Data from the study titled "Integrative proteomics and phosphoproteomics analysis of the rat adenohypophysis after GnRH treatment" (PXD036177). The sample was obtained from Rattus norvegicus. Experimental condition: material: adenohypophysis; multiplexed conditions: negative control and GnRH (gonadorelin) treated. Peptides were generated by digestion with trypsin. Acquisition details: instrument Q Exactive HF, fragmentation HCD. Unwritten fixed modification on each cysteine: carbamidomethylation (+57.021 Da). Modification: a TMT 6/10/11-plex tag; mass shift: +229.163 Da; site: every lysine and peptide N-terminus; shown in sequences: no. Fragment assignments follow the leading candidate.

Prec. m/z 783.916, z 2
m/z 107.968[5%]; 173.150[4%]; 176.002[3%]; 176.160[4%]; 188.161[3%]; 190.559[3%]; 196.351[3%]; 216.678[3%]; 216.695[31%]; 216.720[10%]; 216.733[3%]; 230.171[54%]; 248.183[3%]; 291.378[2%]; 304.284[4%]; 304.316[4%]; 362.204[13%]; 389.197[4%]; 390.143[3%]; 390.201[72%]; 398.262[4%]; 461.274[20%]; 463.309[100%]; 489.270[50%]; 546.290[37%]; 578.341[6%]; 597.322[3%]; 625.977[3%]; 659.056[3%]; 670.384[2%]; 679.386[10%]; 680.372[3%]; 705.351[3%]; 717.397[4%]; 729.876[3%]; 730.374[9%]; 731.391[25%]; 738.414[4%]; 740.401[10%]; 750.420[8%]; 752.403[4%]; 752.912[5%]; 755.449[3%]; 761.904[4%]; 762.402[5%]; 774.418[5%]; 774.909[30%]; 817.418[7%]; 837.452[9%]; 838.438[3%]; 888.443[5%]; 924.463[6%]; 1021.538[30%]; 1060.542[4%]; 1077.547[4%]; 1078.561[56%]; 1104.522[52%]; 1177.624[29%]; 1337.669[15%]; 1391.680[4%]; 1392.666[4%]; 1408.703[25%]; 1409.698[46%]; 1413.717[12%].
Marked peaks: 463.309 -> y2 +KS; 578.341 -> y3 +D; 679.386 -> y4 +T; 750.420 -> y5 +A; 837.452 -> y6 +S; 1021.538 -> y8 +PS; 1078.561 -> y9 +G; 1177.624 -> y10 +V; 390.201 -> b1 +C; 489.270 -> b2 +V; 546.290 -> b3 +G; 730.374 -> b5 +PS; 817.418 -> b6 +S; 888.443 -> b7 +A; 1104.522 -> b9 +TD; 731.391 -> b10^2 +K; 1060.542 -> y9-H2O; 362.204 -> a1; 461.274 -> a2; 774.909 -> prec-H2O^2; 230.171 -> intact tag
Rank 1: CVGPSSATDKS 0.99
Modifications: only the fixed ones; Chemical formula: C59[13C]8H113N15[15N]2O23S; Matched intensity: 69%; Bond coverage: 9 of 10; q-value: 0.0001; Protein match: Thioredoxin-related transmembrane protein 1 (Tmx1, A0A8I6A1Z5); Protein positions: 338-348; Organism: Rattus norvegicus